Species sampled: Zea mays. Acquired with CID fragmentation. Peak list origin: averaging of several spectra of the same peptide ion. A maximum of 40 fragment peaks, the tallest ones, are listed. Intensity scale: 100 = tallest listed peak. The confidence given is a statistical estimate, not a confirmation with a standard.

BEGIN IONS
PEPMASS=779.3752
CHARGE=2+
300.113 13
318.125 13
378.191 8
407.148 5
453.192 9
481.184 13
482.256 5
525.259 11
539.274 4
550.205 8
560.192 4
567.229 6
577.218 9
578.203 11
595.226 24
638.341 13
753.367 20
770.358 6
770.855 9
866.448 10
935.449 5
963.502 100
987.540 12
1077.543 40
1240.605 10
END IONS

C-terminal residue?
The residue is lysine (K).

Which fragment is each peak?
378.191 y(4), 525.259 y(5) +F, 638.341 y(6) +L, 753.367 y(7) +D, 866.448 y(8) +L, 963.502 y(9) +P, 482.256 y(9) 2+, 1077.543 y(10) +N, 539.274 y(10) 2+, 1240.605 y(11) +Y, 318.125 b(3) +TSE, 481.184 b(4) +Y, 595.226 b(5) +N, 300.113 b(3)-H2O, 577.218 b(5)-H2O, 578.203 b(5)-NH3, 453.192 a(4), 567.229 a(5), 770.358 precursor-H2O 2+, 770.855 precursor-NH3 2+, 407.148 internal-EYN

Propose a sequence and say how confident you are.
1) TSEYNPLDLFSGSK, 0.99

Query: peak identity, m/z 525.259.
That peak, m/z 525.259, is y(5): the last 5 residues (FSGSK), charge 1+.

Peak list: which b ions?
b3, b4 and b5.

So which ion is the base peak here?
m/z 963.502 corresponds to y(9), i.e. the last 9 residues (PLDLFSGSK), charge 1+.